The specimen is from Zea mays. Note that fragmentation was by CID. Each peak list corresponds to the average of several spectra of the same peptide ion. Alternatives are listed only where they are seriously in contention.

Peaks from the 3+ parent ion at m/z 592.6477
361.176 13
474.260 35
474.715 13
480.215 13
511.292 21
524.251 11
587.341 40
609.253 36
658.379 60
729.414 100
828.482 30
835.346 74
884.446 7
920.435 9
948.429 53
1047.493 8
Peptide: GAHVDEPELVAALLEGR (prob. 99%)
Modified residues: none | Explained intensity: 95%
Identified fragments: 361.18 [y3] | 474.26 [y4] | 587.34 [y5] | 658.38 [y6] | 729.41 [y7] | 828.48 [y8] | 480.22 [b5] | 609.25 [b6] | 835.35 [b8] | 948.43 [b9] | 474.72 [b9 2+] | 1047.49 [b10] | 524.25 [b10 2+] | 920.44 [a9]